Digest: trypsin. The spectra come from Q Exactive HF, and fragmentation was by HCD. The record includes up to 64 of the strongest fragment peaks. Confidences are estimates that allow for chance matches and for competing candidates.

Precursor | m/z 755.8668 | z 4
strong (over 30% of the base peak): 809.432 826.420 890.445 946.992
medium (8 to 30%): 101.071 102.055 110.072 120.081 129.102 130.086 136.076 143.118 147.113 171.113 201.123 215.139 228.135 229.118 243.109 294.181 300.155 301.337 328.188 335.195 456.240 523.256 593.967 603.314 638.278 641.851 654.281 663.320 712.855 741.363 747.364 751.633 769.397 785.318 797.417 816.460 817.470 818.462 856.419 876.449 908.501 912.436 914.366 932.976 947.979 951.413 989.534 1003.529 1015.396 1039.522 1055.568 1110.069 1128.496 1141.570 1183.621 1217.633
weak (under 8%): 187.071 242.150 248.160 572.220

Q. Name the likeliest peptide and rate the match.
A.
- ARGGNIGDGGGAADRVINQILTEM[Oxidation]DGMSTK [90%]
- ARGGNIGDGGGAADRVINQILTEMDGM[Oxidation]STK [10%]

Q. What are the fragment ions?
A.
* 890.45 = b19^2
* 946.99 = b20^2
* 826.42 = b18^2
* 1015.40 = y9
* 769.40 = b17^2
* 147.11 = y1
* 1128.50 = y10
* 785.32 = y7
* 741.36 = b8
* 712.86 = b16^2
* 129.10 = y1-18
* 593.97 = b19^3
* 638.28 = y6
* 1003.53 = b21^2
* 951.41 = y9-64
* 523.26 = y5
* 228.14 = int NI
* 101.07 = immonium Q
* 912.44 = b11
* 171.11 = int IG
* 456.24 = b5
* 663.32 = b15^2
* 914.37 = y8
* 215.14 = int LT
* 335.20 = y3
* 130.09 = y1-17
* 1110.07 = b23-17^2
* 143.12 = int IG-28
* 243.11 = int NQ
* 102.06 = immonium E
* 248.16 = y2
* 187.07 = int AD
* 242.15 = int QI
Likely also present: DIVQFVPFRDFK, charge 2, m/z 755.91; its peaks: b2 229.12, y2 294.18, b3 328.19, b5 603.31, y6 809.43, y7 908.50, y8 1055.57, y9 1183.62, b10 1217.63